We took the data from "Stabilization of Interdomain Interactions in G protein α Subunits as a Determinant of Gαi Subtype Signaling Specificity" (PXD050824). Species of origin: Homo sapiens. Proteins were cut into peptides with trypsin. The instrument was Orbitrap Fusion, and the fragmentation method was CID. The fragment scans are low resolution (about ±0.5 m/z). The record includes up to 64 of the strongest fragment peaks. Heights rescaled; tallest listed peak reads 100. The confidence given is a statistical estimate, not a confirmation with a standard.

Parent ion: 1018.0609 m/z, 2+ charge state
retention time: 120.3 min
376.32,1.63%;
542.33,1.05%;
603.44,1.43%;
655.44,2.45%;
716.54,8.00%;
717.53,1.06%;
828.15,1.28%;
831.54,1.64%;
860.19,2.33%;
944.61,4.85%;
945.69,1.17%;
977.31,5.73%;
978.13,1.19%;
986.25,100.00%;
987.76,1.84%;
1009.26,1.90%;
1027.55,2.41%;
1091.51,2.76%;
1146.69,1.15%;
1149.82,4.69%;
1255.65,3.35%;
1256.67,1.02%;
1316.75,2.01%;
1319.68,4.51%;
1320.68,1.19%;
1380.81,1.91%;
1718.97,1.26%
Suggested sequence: (tmt)-SPQISM(ox)SDIDLNLK(tmt)
Reliability: secure, 99%
Molecular formula: C82[13C]8H153N19[15N]2O29S
Precursor error: -0.0 ppm
Cleavages seen: 8 of 13
Precursor neutral mass: 2034.107 Da
Order not fixed by the main ion series: P2-Q3, S5-D8, N12-L13
Explained peaks: 376.32: y1; 542.33: b3; 603.44: y3; 655.44: b4; 716.54: y4; 717.53: y4 iso1; 831.54: y5; 860.19: y13++; 944.61: y6; 945.69: y6 iso1; 1091.51: b8; 1319.68: b10; 1320.68: b10 iso1